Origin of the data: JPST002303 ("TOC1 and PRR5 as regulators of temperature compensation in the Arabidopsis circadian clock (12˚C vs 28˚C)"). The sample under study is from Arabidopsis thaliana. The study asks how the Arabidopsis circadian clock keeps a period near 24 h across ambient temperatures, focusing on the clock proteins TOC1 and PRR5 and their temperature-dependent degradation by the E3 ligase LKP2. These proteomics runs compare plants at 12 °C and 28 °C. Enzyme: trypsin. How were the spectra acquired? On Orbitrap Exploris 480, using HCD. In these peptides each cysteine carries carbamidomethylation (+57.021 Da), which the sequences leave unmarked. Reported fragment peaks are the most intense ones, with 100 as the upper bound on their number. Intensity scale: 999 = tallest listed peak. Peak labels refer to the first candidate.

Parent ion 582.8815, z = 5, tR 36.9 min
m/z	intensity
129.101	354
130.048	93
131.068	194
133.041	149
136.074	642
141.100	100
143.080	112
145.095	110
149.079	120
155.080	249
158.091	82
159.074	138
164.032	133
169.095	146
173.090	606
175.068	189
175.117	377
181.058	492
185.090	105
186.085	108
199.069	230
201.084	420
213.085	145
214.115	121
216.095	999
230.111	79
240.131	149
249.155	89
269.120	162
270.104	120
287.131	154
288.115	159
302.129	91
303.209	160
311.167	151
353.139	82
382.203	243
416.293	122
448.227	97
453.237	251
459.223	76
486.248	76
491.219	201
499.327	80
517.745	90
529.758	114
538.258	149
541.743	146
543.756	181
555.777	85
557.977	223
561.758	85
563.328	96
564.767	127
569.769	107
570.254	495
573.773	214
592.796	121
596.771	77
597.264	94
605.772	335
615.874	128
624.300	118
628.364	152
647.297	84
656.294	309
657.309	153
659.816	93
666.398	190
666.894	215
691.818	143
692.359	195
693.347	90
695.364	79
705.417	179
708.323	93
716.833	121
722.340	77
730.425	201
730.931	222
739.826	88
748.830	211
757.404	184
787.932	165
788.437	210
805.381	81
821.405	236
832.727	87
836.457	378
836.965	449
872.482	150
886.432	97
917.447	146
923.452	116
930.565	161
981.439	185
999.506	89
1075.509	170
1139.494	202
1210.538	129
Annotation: 175.12 (y1) | 303.21 (y2) | 416.29 (y3) | 563.33 (y4) | 692.36 (y5) | 821.41 (y6) | 981.44 (y7) | 491.22 (y7^2) | 541.74 (y8^2) | 1139.49 (y9) | 570.25 (y9^2) | 1210.54 (y10) | 605.77 (y10^2) | 656.29 (y11^2) | 691.82 (y12^2) | 748.83 (y13^2) | 805.38 (y14^2) | 216.10 (b2) | 287.13 (b3) | 569.77 (b11^2) | 886.43 (b17^2) | 158.09 (y1-NH3) | 499.33 (y4-CH4SO) | 628.36 (y5-CH4SO) | 757.40 (y6-CH4SO) | 459.22 (y7-CH4SO^2) | 1075.51 (y9-CH4SO) | 538.26 (y9-CH4SO^2) | 573.77 (y10-CH4SO^2) | 596.77 (y10-H2O^2) | 597.26 (y10-NH3^2) | 624.30 (y11-CH4SO^2) | 647.30 (y11-H2O^2) | 659.82 (y12-CH4SO^2) | 716.83 (y13-CH4SO^2) | 739.83 (y13-H2O^2) | 199.07 (b2-NH3) | 269.12 (b3-H2O) | 270.10 (b3-NH3) | 230.11 (internal TAG) | 288.12 (internal ETG) | 302.13 (internal AET) | 133.04 (immonium C(cam)) | 136.07 (immonium Y)
Best hit: SQAETGEIKGHYLNATAGTCEEM[+15.9949]IKR (confidence 0.50) or SQAETGEIKGHYLNATAGTCEEM[+15.9949]LKR (confidence 0.50)